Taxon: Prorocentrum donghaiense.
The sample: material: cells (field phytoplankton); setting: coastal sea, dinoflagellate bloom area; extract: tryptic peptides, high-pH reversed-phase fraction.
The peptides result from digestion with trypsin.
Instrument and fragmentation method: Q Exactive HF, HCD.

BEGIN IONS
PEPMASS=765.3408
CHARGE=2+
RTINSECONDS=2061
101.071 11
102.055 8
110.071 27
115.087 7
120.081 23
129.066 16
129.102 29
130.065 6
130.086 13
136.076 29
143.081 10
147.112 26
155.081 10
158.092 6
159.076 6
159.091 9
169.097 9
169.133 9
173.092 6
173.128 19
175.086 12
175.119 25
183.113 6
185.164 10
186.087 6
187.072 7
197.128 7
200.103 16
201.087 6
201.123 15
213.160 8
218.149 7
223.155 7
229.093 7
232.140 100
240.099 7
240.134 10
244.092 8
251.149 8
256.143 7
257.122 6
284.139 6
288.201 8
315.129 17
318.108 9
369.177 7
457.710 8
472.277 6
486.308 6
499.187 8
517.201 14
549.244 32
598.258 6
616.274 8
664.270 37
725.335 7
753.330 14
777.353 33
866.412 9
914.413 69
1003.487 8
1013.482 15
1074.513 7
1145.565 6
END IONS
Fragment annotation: 175.119 y(1) +R; 232.140 y(2) +G; 549.244 y(5) +AMD; 664.270 y(6) +D; 777.353 y(7) +I; 914.413 y(8) +H; 457.710 y(8)^2+; 1013.482 y(9) +V; 129.066 b(2) +AG; 200.103 b(3) +A; 315.129 b(4) +D; 517.201 b(5) +W(ox); 616.274 b(6) +V; 753.330 b(7) +H; 866.412 b(8) +I; 158.092 y(1)-NH3; 598.258 b(6)-H2O; 101.071 a(2); 725.335 a(7); 159.076 AD-CO internal; 187.072 AD internal; 223.155 HI-CO internal; 244.092 GAD internal; 251.149 HI internal; 318.108 DW(ox) internal; 110.071 imm H; 159.091 imm W
ID: AGADW(ox)VHIDAMDGR, probability 0.90
Formula: C64H96N20O22S
Backbone bonds with an ion: 10 of 13
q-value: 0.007
Protein: ribulose-phosphate 3-epimerase (PCOR1329_LOCUS33973, A0ABN9SZ42)
Location: 131-144
Precursor neutral mass: 1528.667 Da
Residues the ladder does not order: A1-G2, A10-D12